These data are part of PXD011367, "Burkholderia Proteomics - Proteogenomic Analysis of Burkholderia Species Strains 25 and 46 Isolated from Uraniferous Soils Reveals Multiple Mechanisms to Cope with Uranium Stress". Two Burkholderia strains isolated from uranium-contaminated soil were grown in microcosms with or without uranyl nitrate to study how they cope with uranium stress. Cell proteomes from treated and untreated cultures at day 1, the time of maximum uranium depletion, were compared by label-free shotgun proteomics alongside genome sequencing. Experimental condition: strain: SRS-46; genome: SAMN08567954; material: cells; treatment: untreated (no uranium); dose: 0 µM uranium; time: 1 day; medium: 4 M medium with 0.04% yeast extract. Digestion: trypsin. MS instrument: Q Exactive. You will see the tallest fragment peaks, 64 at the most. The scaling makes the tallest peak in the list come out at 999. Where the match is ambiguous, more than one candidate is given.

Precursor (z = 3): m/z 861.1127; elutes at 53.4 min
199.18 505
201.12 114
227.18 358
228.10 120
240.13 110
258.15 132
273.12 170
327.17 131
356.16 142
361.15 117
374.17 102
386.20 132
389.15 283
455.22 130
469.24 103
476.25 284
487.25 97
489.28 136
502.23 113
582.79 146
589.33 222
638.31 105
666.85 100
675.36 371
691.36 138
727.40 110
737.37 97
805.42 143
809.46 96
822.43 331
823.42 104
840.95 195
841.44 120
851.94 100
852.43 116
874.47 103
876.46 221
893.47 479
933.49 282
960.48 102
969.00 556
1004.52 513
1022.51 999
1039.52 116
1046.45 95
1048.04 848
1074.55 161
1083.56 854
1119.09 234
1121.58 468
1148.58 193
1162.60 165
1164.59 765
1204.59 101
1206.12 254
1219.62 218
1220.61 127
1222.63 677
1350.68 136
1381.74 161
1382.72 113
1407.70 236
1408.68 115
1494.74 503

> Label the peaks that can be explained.
476.25 → y5
589.33 → y6
874.47 → y8
1381.74 → y12
691.36 → y12++
805.42 → y14++
840.95 → y15++
876.46 → y16++
933.49 → y17++
969.00 → y18++
1004.52 → y19++
1048.04 → y20++
1083.56 → y21++
1119.09 → y22++
1162.60 → y23++
1206.12 → y24++
258.15 → b3
487.25 → b6
960.48 → y18-NH3++
1039.52 → y20-NH3++
1074.55 → y21-H2O++
240.13 → b3-H2O
327.17 → b4-H2O
469.24 → b6-H2O
273.12 → int GTN
386.20 → int LGTN

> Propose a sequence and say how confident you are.
GLSSAASAANAAIDHVRDWVLGTNGK - high

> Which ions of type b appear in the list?
b3 and b6.

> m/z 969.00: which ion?
Peak at m/z 969.00, assigned y18++: the last 18 residues (ANAAIDHVRDWVLGTNGK), charge 2+.

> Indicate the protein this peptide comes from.
Malate dehydrogenase (mdh, A0A2S8IG79, Burkholderia cepacia), residues 236 to 261; the same sequence is also encoded elsewhere (other genes: 1).

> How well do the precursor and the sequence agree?
Compared with the calculated m/z (861.1088), the error amounts to +4.6 ppm.